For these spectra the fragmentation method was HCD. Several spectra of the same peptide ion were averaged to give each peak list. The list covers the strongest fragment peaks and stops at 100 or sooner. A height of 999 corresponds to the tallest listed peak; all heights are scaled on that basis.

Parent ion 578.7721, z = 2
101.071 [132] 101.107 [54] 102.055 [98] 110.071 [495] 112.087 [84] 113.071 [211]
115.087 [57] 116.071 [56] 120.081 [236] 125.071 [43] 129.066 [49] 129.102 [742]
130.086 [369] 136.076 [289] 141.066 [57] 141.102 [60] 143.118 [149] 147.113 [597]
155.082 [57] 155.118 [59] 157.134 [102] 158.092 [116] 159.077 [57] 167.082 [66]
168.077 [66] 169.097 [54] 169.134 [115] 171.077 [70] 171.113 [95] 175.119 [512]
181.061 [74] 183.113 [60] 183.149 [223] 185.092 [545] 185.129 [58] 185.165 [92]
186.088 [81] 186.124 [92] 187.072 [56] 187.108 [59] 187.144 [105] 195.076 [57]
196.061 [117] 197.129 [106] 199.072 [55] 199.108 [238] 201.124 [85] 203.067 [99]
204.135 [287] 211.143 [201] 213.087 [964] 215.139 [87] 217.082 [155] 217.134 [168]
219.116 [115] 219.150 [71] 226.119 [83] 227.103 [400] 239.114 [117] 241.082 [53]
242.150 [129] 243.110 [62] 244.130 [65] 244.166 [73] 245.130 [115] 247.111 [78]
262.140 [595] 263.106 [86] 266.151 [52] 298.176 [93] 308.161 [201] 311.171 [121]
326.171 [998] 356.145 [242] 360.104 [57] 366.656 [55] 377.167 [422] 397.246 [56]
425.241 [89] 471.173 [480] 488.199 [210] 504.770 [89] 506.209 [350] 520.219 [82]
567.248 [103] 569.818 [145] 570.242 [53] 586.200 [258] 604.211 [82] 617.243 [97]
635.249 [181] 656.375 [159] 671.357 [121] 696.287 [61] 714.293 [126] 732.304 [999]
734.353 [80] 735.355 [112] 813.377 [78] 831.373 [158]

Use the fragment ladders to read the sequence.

For the precursor at m/z 578.7721 in charge state 2+, the neutral mass is 1155.530 Da.

Reading from the C-terminal end, the y series starts at water plus a proton (19.018):
y1 147.113: +128.095 = K
y2 262.140: +115.027 = D
y3 377.167: +115.027 = a gap consistent with D
y4 506.209: +129.042 = E
y5 635.249: +129.040 = E
y6 732.304: +97.055 = P
y7 831.373: +99.069 = V
Last y ion to MH+: 325.16 = unidentified residues

We read the b series from the N-terminus, starting from a proton (1.007):
b2 213.087: +212.080 = a gap that fits D + P (order open)
b3 326.171: +113.084 = L/I
b4 425.241: +99.070 = V

Putting the steps together: {212.080}LVPEE{115.027}DK. This is not a full sequence. Read L as L or I.

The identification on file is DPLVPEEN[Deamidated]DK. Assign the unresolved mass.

- DP: calculated 212.080, observed 212.080
- N[Deamidated]: calculated 115.027, observed 115.027
Total: 1155.530 Da calculated, 1155.530 Da from the precursor.

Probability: 99%
Explained peaks: y1 = 147.11 | y2 = 262.14 | y3 = 377.17 | y4 = 506.21 | y5 = 635.25 | y6 = 732.30 | y6^2 = 366.66 | y7 = 831.37 | b2 = 213.09 | b3 = 326.17 | b4 = 425.24 | y1-H2O = 129.10 | y1-NH3 = 130.09 | y2-H2O = 244.13 | y4-H2O = 488.20 | y5-H2O = 617.24 | y6-H2O = 714.29 | b2-H2O = 195.08 | b3-H2O = 308.16 | a2 = 185.09 | a3 = 298.18 | a4 = 397.25 | internal-VP-CO = 169.13 | internal-PL-CO = 183.15 | internal-VP = 197.13 | internal-PE-CO = 199.11 | internal-PL = 211.14 | internal-PE = 227.10 | internal-PEE = 356.15 | internal-EN[Deamidated]D = 360.10 | internal-PEEN[Deamidated] = 471.17 | internal-PEEN[Deamidated]D = 586.20 | immonium K = 101.11 | immonium E = 102.06